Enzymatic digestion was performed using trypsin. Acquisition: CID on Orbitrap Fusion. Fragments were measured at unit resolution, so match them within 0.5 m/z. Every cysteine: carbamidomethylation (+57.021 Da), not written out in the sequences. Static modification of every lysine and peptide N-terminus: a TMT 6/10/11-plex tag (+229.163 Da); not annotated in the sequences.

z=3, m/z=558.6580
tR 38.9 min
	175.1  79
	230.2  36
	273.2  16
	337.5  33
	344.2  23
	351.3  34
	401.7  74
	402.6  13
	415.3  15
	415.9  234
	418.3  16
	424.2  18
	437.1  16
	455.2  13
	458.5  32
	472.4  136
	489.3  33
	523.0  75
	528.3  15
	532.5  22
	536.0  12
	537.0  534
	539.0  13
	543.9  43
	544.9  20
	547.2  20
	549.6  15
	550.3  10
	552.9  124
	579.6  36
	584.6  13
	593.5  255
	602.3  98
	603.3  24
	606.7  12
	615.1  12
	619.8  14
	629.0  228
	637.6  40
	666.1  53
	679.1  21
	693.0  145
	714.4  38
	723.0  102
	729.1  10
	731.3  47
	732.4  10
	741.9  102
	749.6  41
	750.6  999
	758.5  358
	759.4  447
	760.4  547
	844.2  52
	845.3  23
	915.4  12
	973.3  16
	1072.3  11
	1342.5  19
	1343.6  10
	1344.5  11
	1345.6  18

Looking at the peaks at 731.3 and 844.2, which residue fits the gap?
For a gap of 112.9, the match is leucine or isoleucine (L/I), with residue mass 113.1.

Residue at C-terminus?
Arginine, written R.

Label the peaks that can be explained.
175.1 is y1; 489.3 is y4; 602.3 is y5; 731.3 is y6; 844.2 is y7; 666.1 is y9^2+; 344.2 is b1; 351.3 is b2^2+; 415.9 is b3^2+; 472.4 is b4^2+; 537.0 is b5^2+; 593.5 is b6^2+; 629.0 is b7^2+; 693.0 is b8^2+; 750.6 is b9^2+; 741.9 is b9-17^2+ or b9-18^2+; 552.9 is parent-18^3+; 603.3 is y5 isotope; 732.4 is y6 isotope; 845.3 is y7 isotope

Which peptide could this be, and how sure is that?
#1 NKELEIAQDR [0.99]

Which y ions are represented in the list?
y1, y4, y5, y6, y7 and y9.

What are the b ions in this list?
b1, b2, b3, b4, b5, b6, b7, b8 and b9.